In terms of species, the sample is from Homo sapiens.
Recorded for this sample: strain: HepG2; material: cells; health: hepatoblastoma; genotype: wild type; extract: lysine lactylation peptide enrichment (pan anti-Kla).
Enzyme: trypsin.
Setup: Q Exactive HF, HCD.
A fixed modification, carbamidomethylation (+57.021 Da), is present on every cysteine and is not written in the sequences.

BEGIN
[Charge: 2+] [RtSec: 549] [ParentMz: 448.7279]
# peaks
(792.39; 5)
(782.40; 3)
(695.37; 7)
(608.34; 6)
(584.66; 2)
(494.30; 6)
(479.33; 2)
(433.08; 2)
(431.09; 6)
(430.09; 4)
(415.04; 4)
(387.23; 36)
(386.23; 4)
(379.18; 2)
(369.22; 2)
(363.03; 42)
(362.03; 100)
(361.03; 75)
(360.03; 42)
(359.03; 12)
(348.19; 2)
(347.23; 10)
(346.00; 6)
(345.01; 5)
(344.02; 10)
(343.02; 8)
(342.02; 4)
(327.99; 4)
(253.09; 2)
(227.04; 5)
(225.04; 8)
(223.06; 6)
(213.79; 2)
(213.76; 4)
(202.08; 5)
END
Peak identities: 347.23 [y2] | 494.30 [y3] | 608.34 [y4] | 695.37 [y5] | 348.19 [y5(2+)] | 782.40 [y6] | 202.08 [b2]
Call: NSSNFK[Lactyl]K
How sure: 35%
Next best: something else [65%]